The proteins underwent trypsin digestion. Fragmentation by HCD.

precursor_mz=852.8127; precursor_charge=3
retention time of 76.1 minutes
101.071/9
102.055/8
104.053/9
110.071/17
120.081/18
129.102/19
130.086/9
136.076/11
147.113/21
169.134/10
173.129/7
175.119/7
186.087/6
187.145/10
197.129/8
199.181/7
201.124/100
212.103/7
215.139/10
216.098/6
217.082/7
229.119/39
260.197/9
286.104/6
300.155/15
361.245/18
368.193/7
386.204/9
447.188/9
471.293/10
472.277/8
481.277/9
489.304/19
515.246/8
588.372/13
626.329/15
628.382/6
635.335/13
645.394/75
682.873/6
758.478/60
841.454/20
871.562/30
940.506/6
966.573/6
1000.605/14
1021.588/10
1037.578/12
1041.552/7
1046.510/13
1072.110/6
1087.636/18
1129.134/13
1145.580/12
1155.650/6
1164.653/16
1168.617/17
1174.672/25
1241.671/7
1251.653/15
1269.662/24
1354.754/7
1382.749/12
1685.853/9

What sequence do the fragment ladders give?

The precursor's neutral mass is 2555.416 Da, given m/z 852.8127 and charge 3+.

y ladder as read from the C-terminus, with water plus a proton (19.018) as the base:
y1 147.113: +128.095 = K
y2 260.197: +113.084 = L/I
y3 361.245: +101.048 = T
y4 489.304: +128.059 = Q
y5 588.372: +99.068 = V
y6 645.394: +57.022 = G
y7 758.478: +113.084 = L/I
y8 871.562: +113.084 = L/I
y9 1000.605: +129.043 = E
y10 1087.636: +87.031 = S
y11 1174.672: +87.036 = S
Beyond the last y ion, up to the whole peptide (MH+): 1381.75 = a gap that this step does not resolve

The b series is read from the N-terminus and starts from a proton (1.007):
b2 229.119: +228.112 = a gap that could be D + L/I, or E + V, or M + P
b3 300.155: +71.036 = A
b5 515.246: +215.091 = a gap that could be N + T, or Q + S
b? 841.454: +326.208 = a gap that this step does not resolve
b? 1037.578: +196.124 = a gap that could be P + V
b? 1168.617: +131.039 = M
b? 1269.662: +101.045 = T
b? 1382.749: +113.087 = L/I
b? 1685.853: +303.104 = a gap that this step does not resolve

These steps get as far as [gap 228.112]A[gap 215.091][gap 326.208][gap 196.124]MTLSSELLGVQTLK, leaving the gaps open. L is written for L/I.

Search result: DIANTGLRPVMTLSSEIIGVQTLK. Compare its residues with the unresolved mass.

228.112 Da is DI, whose residues add up to 228.111.
215.091 Da is NT, whose residues add up to 215.091.
326.208 Da is GLR, whose residues add up to 326.207.
196.124 Da is PV, whose residues add up to 196.121.
Whole peptide: calculated 2555.399 Da, measured 2555.416.

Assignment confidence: 0.99
Fragment assignments:
147.113	y1
260.197	y2
361.245	y3
489.304	y4
588.372	y5
645.394	y6
758.478	y7
871.562	y8
1000.605	y9
1087.636	y10
1174.672	y11
1021.588	y19²⁺
1072.110	y20²⁺
1129.134	y21²⁺
1164.653	y22²⁺
229.119	b2
300.155	b3
515.246	b5
841.454	b8
1037.578	b10
1168.617	b11
1269.662	b12
635.335	b12²⁺
1382.749	b13
1685.853	b16
129.102	y1-H2O
130.086	y1-NH3
471.293	y4-H2O
472.277	y4-NH3
1155.650	y22-H2O²⁺
1251.653	b12-H2O
626.329	b12-H2O²⁺
682.873	b13-H2O²⁺
201.124	a2
1241.671	a12
1354.754	a13
169.134	PV-CO internal
186.087	AN internal
187.145	TL-CO internal
197.129	PV internal
215.139	TL internal
216.098	NT internal
217.082	SE internal
386.204	NTGL internal
101.071	imm Q
102.055	imm E
104.053	imm M